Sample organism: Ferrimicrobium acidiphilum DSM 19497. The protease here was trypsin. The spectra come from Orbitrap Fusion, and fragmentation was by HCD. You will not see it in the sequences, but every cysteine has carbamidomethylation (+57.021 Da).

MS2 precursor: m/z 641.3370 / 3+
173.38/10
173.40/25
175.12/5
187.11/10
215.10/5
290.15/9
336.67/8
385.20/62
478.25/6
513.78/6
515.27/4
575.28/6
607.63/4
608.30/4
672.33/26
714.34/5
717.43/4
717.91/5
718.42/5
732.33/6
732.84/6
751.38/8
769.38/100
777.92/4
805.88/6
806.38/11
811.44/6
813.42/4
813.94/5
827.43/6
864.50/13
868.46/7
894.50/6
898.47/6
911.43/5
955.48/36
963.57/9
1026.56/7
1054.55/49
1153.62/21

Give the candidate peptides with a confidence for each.
1. MLQHGFLAGVVPPGLDDR (99%)

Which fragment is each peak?
175.12 y1
290.15 y2
575.28 y5
672.33 y6
336.67 y6++
769.38 y7
385.20 y7++
868.46 y8
714.34 b6
827.43 b7
898.47 b8
955.48 b9
478.25 b9++
1054.55 b10
1153.62 b11
751.38 y7-H2O
1026.56 a10

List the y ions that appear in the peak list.
y1, y2, y5, y6, y7 and y8.